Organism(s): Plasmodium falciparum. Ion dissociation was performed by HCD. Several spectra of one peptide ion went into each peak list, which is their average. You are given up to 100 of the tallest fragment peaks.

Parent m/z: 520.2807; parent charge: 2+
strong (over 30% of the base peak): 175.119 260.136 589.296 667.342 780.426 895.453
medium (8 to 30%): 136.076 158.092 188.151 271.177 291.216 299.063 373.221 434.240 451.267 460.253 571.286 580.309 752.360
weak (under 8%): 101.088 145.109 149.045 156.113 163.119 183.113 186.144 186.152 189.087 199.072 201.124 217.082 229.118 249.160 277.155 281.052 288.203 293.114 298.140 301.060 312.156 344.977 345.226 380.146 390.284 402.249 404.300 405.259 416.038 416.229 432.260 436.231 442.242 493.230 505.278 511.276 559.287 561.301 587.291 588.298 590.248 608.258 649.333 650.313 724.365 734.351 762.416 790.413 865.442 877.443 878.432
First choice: (+144.10)-DISEYIR, 99%
Molecular formula: C43[13C]3H74N11[15N]O15
Monoisotopic mass: 1038.5468 Da
Explained intensity: 71%
Protein match: Surface protein P113 (P113, Q8ILP3)
Position in protein: 171-177
Species: Plasmodium falciparum
Order taken from the database: none
What each peak is: 136.076 Y immonium, 145.109 tag ion, 158.092 y1-NH3, 175.119 y1, 183.113 internal-IS-H2O, 189.087 internal-SE-CO, 199.072 internal-SE-H2O, 201.124 internal-IS, 217.082 internal-SE, 249.160 internal-YI-CO, 260.136 b1, 271.177 y2-NH3, 277.155 internal-YI, 288.203 y2, 293.114 internal-EY, 345.226 a2, 373.221 b2, 380.146 internal-SEY, 432.260 a3, 434.240 y3-NH3, 442.242 b3-H2O, 451.267 y3, 460.253 b3, 493.230 internal-ISEY, 511.276 parent-H2O 2+, 561.301 a4, 571.286 b4-H2O, 580.309 y4, 589.296 b4, 649.333 y5-H2O, 650.313 y5-NH3, 667.342 y5, 724.365 a5, 734.351 b5-H2O, 752.360 b5, 762.416 y6-H2O, 780.426 y6, 865.442 b6